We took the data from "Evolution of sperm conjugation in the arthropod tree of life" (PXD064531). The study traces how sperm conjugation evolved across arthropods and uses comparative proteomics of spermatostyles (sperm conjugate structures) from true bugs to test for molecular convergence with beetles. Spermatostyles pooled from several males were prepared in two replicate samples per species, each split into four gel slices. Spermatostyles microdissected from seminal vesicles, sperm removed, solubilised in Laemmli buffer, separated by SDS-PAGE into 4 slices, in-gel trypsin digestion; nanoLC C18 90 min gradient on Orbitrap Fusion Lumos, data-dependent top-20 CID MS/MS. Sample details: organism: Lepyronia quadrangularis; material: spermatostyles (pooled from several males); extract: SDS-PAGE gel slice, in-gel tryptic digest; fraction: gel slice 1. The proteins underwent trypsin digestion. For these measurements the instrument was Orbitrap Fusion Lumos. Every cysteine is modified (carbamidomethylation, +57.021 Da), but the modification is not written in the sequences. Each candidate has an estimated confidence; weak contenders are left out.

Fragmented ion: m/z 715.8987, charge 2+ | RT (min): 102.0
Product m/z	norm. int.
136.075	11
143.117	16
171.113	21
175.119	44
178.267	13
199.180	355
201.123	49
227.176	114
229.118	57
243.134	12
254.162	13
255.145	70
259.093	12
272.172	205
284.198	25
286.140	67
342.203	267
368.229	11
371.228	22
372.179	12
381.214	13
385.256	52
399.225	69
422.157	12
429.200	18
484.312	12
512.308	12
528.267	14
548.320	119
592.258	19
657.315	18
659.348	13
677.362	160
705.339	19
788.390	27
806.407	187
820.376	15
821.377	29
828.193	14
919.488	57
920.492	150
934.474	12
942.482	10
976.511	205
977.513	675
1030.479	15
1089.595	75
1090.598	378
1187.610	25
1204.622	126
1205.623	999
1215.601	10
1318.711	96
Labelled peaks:
ion	m/z
y1 +R	175.119
y2 +P	272.172
y3 +I	385.256
y4 +Y	548.320
y5 +E	677.362
y6 +E	806.407
y7 +L	919.488
y8 +G	976.511
y9 +L	1089.595
y10 +D	1204.622
b2 +II	227.176
b3 +D	342.203
b5 +LG	512.308
y2-H2O	254.162
y2-NH3	255.145
y3-NH3	368.229
y6-H2O	788.390
a2	199.180
a5	484.312
LG-CO internal	143.117
LG internal	171.113
ID-CO internal	201.123
ID internal	229.118
LE internal	243.134
EE internal	259.093
LGL internal	284.198
DLG internal	286.140
LEE internal	372.179
IDLG internal	399.225
EEY internal	422.157
GLEE internal	429.200
imm. Y	136.075
Candidate sequences:
1) IIDLGLEEYIPR	firm, 99%
Modifications: none; Monoisotopic mass: 1429.7817 Da; Precursor mass error: +0.8 ppm; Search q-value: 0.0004; Source protein: Dynein heavy chain linker domain-containing protein (g.36593, A0A1B6EJZ7); Position in protein: 830-841